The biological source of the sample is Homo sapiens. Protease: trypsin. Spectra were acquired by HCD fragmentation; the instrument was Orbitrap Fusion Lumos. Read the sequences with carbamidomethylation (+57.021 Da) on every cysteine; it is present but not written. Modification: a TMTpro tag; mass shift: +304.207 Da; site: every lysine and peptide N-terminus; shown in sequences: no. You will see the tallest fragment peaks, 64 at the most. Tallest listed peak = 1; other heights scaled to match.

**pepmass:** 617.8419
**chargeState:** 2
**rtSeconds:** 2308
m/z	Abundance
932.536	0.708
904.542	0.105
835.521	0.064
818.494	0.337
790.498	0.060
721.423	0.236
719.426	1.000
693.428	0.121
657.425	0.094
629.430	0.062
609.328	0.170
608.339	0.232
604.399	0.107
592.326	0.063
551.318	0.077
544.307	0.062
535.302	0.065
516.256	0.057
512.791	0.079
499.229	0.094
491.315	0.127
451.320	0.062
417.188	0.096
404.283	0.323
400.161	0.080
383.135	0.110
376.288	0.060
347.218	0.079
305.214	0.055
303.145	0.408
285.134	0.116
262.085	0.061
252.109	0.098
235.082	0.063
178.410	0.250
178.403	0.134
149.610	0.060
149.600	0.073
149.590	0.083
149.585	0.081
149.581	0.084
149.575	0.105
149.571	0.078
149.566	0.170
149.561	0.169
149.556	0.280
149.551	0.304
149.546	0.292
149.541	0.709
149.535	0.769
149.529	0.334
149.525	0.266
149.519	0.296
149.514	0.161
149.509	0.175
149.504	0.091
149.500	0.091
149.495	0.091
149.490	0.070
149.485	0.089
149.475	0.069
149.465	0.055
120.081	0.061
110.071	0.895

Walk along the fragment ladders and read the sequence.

Neutral precursor mass: 1233.669 Da, from m/z 617.8419 at charge 2+.

Start at 19.018 (water plus a proton) and follow the y series from the C-terminus:
y2 303.145: +284.127 = a gap that fits F + H (order open)
y3 417.188: +114.043 = N
y4 516.256: +99.068 = V
Beyond the last y ion, up to the whole peptide (MH+): 718.42 = a stretch that the mass alone does not identify

Starting from a proton (1.007), the b series reads from the N-terminus:
b1 404.283: +403.276 = V with the terminal +304.21
b2 491.315: +87.032 = S
b3 604.399: +113.084 = L/I
b4 719.426: +115.027 = D
b5 818.494: +99.068 = V
b6 932.536: +114.042 = N
Between the last b ion and the whole peptide (MH+ - H2O): 284.13 = a gap that fits F + H (order open)

Putting the steps together: VSLDVN[284.127 Da]. This is not a full sequence. L = Leu or Ile.

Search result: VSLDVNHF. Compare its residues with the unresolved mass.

284.127: HF, 284.127 by calculation
Whole peptide: calculated 1233.668 Da, measured 1233.669.

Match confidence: firm
What each peak is: 110.071 = imm(H) | 120.081 = imm(F) | 285.134 = y2-H2O | 303.145 = y2 | 305.214 = intact tag | 376.288 = a1 | 400.161 = y3-NH3 | 404.283 = b1 | 417.188 = y3 | 491.315 = b2 | 499.229 = y4-NH3 | 516.256 = y4 | 535.302 = b7++ | 604.399 = b3 | 609.328 = p-NH3++ | 719.426 = b4 | 790.498 = a5 | 818.494 = b5 | 904.542 = a6 | 932.536 = b6